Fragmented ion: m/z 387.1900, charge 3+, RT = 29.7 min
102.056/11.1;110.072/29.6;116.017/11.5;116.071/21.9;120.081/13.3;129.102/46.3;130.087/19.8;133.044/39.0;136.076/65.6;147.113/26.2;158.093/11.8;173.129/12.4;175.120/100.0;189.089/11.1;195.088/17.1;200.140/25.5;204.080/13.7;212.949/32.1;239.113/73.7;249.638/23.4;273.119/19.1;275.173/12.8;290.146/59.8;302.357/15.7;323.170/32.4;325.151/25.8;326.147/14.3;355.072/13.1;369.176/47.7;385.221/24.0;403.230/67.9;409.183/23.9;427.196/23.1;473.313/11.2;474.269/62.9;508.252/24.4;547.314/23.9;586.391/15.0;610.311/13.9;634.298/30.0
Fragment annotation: {"175.120": "y1", "290.146": "y2", "403.230": "y3", "474.269": "y4", "634.298": "y5", "189.089": "b2", "326.147": "b3", "427.196": "b4", "158.093": "y1-NH3", "273.119": "y2-NH3", "385.221": "y3-H2O", "409.183": "b4-H2O", "508.252": "b5-H2O", "239.113": "TH internal", "110.072": "immonium H", "133.044": "immonium C(cam)"}
Call: STHTVC[+57.0215]AIDR [0.99]
Mods: carbamidomethylation on C6; Calculated monoisotopic mass: 1158.5452 Da; Error: +2.6 ppm; Intensity explained: 53%; Backbone bonds with an ion: 8 of 9; Source protein: ATPase expression protein 2, mitochondrial (AEP2, P22136); Protein's organism: Saccharomyces cerevisiae; Neutral mass: 1158.548 Da; Peptide ends: one end was not made by the enzyme; Residues whose order the peaks leave open: S1-T2

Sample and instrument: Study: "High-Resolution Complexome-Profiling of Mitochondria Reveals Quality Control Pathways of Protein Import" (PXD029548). Material from Saccharomyces cerevisiae was analysed. Recorded for this sample: material: isolated mitochondria; extract: digitonin-solubilised protein complexes, blue native gel slice; fraction: gel slice 113. Proteolysis: trypsin. MS instrument: Orbitrap Exploris 480.